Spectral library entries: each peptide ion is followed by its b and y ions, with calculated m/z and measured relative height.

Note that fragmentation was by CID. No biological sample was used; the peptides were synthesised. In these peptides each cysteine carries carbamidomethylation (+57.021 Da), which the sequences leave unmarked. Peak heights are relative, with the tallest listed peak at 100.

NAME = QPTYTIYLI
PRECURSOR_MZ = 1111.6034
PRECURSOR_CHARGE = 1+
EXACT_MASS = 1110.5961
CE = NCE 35
n|m/e|rel. int.|Annotation
1|408.25|2|y3
2|490.23|4|b4
3|521.33|8|y4
4|591.28|10|b5
5|704.36|37|b6
6|867.42|51|b7
7|980.51|100|b8
8|983.54|4|y8

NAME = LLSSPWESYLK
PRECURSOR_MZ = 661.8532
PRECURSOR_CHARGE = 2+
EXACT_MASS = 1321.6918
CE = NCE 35
n|m/e|rel. int.|Annotation
1|227.18|15|b2
2|260.20|3|y2
3|314.21|7|b3
4|401.24|5|b4
5|413.21|1|y6 2+
6|423.26|3|y3
7|461.74|11|y7 2+
8|498.29|1|b5
9|505.25|3|y8 2+
10|510.29|5|y4
11|548.77|16|y9 2+
12|605.31|7|y10 2+
13|639.33|15|y5
14|813.41|3|b7
15|825.41|3|y6
16|922.47|37|y7
17|1009.50|16|y8
18|1063.51|3|b9
19|1096.53|100|y9
20|1176.59|4|b10
21|1209.61|2|y10

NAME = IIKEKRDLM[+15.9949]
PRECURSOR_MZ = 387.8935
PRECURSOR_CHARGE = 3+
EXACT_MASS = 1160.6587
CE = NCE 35
n|m/e|rel. int.|Annotation
1|166.05|2|y1
2|227.18|6|b2
3|279.14|4|y2
4|339.68|5|y5 2+
5|394.16|1|y3
6|404.21|3|y6 2+
7|442.27|8|b7 2+
8|468.25|100|y7 2+
9|484.31|3|b4
10|498.81|6|b8 2+
11|524.79|55|y8 2+
12|807.40|1|y6

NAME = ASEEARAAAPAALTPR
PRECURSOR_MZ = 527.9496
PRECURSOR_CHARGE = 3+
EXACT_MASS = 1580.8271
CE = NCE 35
n|m/e|rel. int.|Annotation
1|272.17|4|y2
2|358.17|1|b7 2+
3|363.22|100|y7 2+
4|373.22|16|y3
5|393.69|12|b8 2+
6|398.74|16|y8 2+
7|429.21|41|b9 2+
8|469.77|3|y10 2+
9|477.74|13|b10 2+
10|486.30|20|y4
11|513.25|25|b11 2+
12|547.83|2|y11 2+
13|548.77|21|b12 2+
14|557.34|17|y5
15|583.34|3|y12 2+
16|605.31|14|b13 2+
17|628.38|8|y6
18|644.30|1|b6
19|647.86|4|y13 2+
20|655.84|10|b14 2+
21|712.39|9|y14 2+
22|715.34|2|b7
23|725.43|31|y7
24|755.90|1|y15 2+
25|786.37|12|b8
26|796.47|5|y8
27|857.41|45|b9